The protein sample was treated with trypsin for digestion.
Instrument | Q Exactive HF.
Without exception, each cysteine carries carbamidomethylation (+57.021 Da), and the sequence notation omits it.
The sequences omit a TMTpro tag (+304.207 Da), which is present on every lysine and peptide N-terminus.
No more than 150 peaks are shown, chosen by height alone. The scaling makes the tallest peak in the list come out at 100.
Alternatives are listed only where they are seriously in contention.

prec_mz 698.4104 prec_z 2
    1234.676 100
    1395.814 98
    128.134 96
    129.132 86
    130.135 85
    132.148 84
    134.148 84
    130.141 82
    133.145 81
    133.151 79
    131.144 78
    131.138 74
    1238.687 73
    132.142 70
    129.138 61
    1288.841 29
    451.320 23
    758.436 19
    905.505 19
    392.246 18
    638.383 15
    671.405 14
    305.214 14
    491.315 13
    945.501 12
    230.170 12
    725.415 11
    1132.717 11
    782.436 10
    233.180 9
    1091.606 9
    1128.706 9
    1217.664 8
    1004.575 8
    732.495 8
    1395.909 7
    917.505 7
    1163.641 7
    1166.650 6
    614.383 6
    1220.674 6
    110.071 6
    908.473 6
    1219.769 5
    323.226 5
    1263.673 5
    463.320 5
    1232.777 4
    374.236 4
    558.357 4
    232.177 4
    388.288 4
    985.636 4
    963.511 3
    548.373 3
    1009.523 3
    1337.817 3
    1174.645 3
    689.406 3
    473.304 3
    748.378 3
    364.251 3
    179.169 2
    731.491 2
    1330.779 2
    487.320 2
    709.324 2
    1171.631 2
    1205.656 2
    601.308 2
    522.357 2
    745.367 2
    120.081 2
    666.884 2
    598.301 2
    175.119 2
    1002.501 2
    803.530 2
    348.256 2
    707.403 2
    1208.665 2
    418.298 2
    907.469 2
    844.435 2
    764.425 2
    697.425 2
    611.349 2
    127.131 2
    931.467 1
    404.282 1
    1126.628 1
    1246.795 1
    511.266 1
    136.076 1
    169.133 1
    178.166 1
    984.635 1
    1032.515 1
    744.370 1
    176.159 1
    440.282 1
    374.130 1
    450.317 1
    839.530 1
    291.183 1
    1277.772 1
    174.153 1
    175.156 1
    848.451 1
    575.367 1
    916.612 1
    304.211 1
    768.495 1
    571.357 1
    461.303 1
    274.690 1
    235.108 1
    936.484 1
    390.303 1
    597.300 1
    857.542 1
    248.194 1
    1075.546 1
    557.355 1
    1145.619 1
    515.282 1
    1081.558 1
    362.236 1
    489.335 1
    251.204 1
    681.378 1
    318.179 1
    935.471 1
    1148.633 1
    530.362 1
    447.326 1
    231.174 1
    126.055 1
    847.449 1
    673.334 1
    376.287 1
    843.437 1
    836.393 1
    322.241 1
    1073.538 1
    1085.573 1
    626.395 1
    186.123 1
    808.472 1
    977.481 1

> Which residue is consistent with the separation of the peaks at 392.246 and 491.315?
The gap is 99.069, which matches valine (V), residue mass 99.068.

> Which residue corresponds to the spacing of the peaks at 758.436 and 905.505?
The match is phenylalanine (F): gap 147.069, residue mass 147.068.

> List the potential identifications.
1) SVFSGYK (0.99)

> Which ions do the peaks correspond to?
1395.81 -> precursor | 128.13 -> tag reporter | 129.13 -> tag reporter | 130.14 -> tag reporter | 132.15 -> tag reporter | 134.15 -> tag reporter | 130.14 -> tag reporter | 133.15 -> tag reporter | 133.15 -> tag reporter | 131.14 -> tag reporter | 131.14 -> tag reporter | 132.14 -> tag reporter | 129.14 -> tag reporter | 451.32 -> y1 | 758.44 -> y4 | 905.51 -> y5 | 392.25 -> b1 | 638.38 -> b3 | 671.41 -> y3 | 305.21 -> whole tag | 491.32 -> b2 | 945.50 -> b6 | 725.42 -> b4 | 782.44 -> b5 | 1004.58 -> y6 | 917.51 -> a6 | 614.38 -> y2 | 463.32 -> a2 | 689.41 -> precursor-H2O++ | 473.30 -> b2-H2O | 364.25 -> a1 | 120.08 -> Imm-F | 707.40 -> b4-H2O | 764.43 -> b5-H2O | 697.43 -> a4 | 127.13 -> tag reporter | 136.08 -> Imm-Y